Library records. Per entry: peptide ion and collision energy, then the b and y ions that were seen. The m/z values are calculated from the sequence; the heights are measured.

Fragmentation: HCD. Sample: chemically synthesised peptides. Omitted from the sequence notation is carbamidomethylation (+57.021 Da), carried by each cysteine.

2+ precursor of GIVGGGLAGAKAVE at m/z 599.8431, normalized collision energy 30
- 148.060 / 3501 y1
- 171.113 / 7299 b2
- 247.129 / 1899 y2
- 270.181 / 2800 b3
- 318.166 / 200 y3
- 327.203 / 1000 b4
- 384.224 / 1200 b5
- 441.246 / 1300 b6
- 446.261 / 1899 y4
- 514.790 / 800 y12²⁺
- 517.298 / 1000 y5
- 554.330 / 600 b7
- 574.320 / 5200 y6
- 625.367 / 500 b8
- 645.357 / 5898 y7
- 753.425 / 400 b10
- 758.441 / 1600 y8
- 815.462 / 1600 y9
- 872.484 / 2700 y10
- 881.520 / 1899 b11
- 929.505 / 9999 y11
- 952.557 / 2800 b12
- 1028.573 / 2600 y12
- 1051.626 / 900 b13

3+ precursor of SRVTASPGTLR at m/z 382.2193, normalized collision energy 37
- 175.119 / 3501 y1
- 244.140 / 1899 b2
- 272.166 / 2500 y5²⁺
- 288.203 / 700 y2
- 343.209 / 700 b3
- 351.201 / 300 y7²⁺
- 389.251 / 1700 y3
- 444.257 / 2300 b4
- 446.272 / 9999 y4
- 515.294 / 3601 b5
- 543.325 / 6201 y5
- 602.326 / 1600 b6
- 630.357 / 300 y6

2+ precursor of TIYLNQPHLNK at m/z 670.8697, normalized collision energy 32
- 147.113 / 900 y1
- 215.139 / 9599 b2
- 261.156 / 2400 y2
- 374.240 / 1899 y3
- 378.202 / 3999 b3
- 425.730 / 500 y7²⁺
- 482.272 / 600 y8²⁺
- 491.286 / 400 b4
- 511.299 / 1300 y4
- 563.804 / 2099 y9²⁺
- 605.329 / 200 b5
- 608.352 / 9999 y5
- 620.346 / 100 y10²⁺
- 733.388 / 300 b6
- 736.410 / 600 y6
- 850.453 / 5497 y7
- 963.537 / 3401 y8
- 967.500 / 200 b8
- 1080.584 / 100 b9
- 1126.600 / 6498 y9

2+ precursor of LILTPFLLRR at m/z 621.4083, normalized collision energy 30
- 175.119 / 7099 y1
- 227.175 / 9999 b2
- 340.259 / 2300 b3
- 401.258 / 5698 y6²⁺
- 441.307 / 2099 b4
- 451.782 / 2600 y7²⁺
- 508.324 / 7201 y8²⁺
- 564.866 / 900 y9²⁺
- 801.509 / 8398 y6
- 902.557 / 2099 y7
- 1015.641 / 3000 y8
- 1067.698 / 3899 b9

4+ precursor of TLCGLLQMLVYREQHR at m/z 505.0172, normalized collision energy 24
- 175.119 / 400 y1
- 215.139 / 900 b2
- 363.194 / 200 y5²⁺
- 367.537 / 300 y8³⁺
- 411.217 / 700 y9³⁺
- 432.191 / 400 b4
- 444.725 / 1700 y6²⁺
- 453.903 / 300 y10³⁺
- 494.260 / 6401 y7²⁺
- 545.275 / 2300 b5
- 550.802 / 6498 y8²⁺
- 601.643 / 3300 y14³⁺
- 616.322 / 9999 y9²⁺
- 639.338 / 400 y15³⁺
- 658.359 / 1100 b6
- 680.351 / 4199 y10²⁺
- 736.893 / 700 y11²⁺
- 786.418 / 1000 b7
- 793.435 / 300 y12²⁺
- 821.946 / 300 y13²⁺
- 917.458 / 400 b8

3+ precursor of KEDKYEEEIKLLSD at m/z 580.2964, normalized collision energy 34
- 134.045 / 5670 y1
- 221.077 / 9999 y2
- 258.145 / 448 b2
- 334.161 / 896 y3
- 373.172 / 1791 b3
- 397.190 / 448 b6²⁺
- 447.245 / 448 y4
- 461.711 / 597 b7²⁺
- 501.267 / 2090 b4
- 526.233 / 1194 b8²⁺
- 575.340 / 2239 y5
- 582.775 / 1045 b9²⁺
- 646.822 / 1344 b10²⁺
- 664.330 / 597 b5
- 683.859 / 448 y11²⁺
- 688.424 / 1344 y6
- 703.364 / 2984 b11²⁺
- 741.372 / 448 y12²⁺
- 759.906 / 746 b12²⁺
- 793.373 / 896 b6
- 805.893 / 448 y13²⁺
- 817.467 / 896 y7
- 922.415 / 597 b7
- 946.509 / 597 y8
- 1051.458 / 1344 b8
- 1075.552 / 299 y9
- 1164.542 / 2389 b9

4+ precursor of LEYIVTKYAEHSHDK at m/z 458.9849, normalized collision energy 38
- 147.113 / 6098 y1
- 200.103 / 700 y3²⁺
- 243.134 / 4899 b2
- 262.140 / 3899 y2
- 312.148 / 900 y5²⁺
- 399.199 / 3999 y3
- 406.197 / 1899 b3
- 412.188 / 400 y7²⁺
- 486.231 / 4899 y4
- 493.720 / 1400 y8²⁺
- 519.281 / 600 b4
- 541.300 / 500 b9²⁺
- 557.767 / 4099 y9²⁺
- 608.291 / 3701 y10²⁺
- 623.290 / 4599 y5
- 657.826 / 2700 y11²⁺
- 714.367 / 800 y12²⁺
- 752.332 / 2099 y6
- 823.369 / 6298 y7
- 986.433 / 9999 y8
- 1114.528 / 1800 y9
- 1215.575 / 1100 y10

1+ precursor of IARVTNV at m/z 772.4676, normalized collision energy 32
- 185.128 / 2949 b2
- 232.129 / 1922 y2
- 333.177 / 1922 y3
- 341.230 / 9999 b3
- 440.298 / 2435 b4
- 541.346 / 1794 b5
- 588.346 / 2435 y5
- 655.389 / 4743 b6
- 659.383 / 1666 y6

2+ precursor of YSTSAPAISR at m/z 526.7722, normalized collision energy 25
- 251.103 / 2600 b2
- 262.151 / 400 y2
- 272.166 / 1400 y5²⁺
- 307.685 / 500 y6²⁺
- 352.150 / 100 b3
- 375.235 / 200 y3
- 401.725 / 900 y8²⁺
- 439.182 / 100 b4
- 445.241 / 100 y9²⁺
- 446.272 / 200 y4
- 510.219 / 600 b5
- 543.325 / 9999 y5
- 614.362 / 2199 y6
- 701.394 / 3000 y7
- 802.442 / 4199 y8
- 889.474 / 1600 y9

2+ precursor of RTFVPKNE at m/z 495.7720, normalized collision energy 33
- 148.060 / 600 y1
- 258.156 / 100 b2
- 262.103 / 2099 y2
- 365.224 / 200 b6²⁺
- 390.198 / 500 y3
- 405.224 / 1899 b3
- 422.245 / 1999 b7²⁺
- 487.251 / 3899 y4
- 504.293 / 9999 b4
- 601.346 / 400 b5
- 729.441 / 4599 b6
- 843.484 / 100 b7

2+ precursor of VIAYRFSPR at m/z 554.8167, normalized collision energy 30
- 175.119 / 6000 y1
- 213.160 / 9999 b2
- 272.172 / 2856 y2
- 284.197 / 3142 b3
- 359.204 / 857 y3
- 448.741 / 2571 y7²⁺
- 505.283 / 2285 y8²⁺
- 506.272 / 4855 y4
- 603.361 / 2571 b5
- 837.462 / 4855 b7

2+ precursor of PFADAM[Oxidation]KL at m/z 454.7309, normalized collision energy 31
- 132.102 / 2717 y1
- 245.128 / 8261 b2
- 260.197 / 7172 y2
- 316.166 / 2282 b3
- 407.232 / 2934 y3
- 431.193 / 3479 b4
- 478.269 / 3044 y4
- 502.230 / 3152 b5
- 593.296 / 3261 y5
- 649.265 / 1087 b6
- 664.333 / 9999 y6
- 811.402 / 8803 y7

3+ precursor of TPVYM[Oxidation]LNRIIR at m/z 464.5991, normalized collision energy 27
- 175.119 / 492 y1
- 199.108 / 1148 b2
- 298.176 / 328 b3
- 392.761 / 492 y6²⁺
- 466.279 / 1148 y7²⁺
- 547.811 / 9999 y8²⁺
- 597.345 / 9671 y9²⁺
- 645.871 / 4755 y10²⁺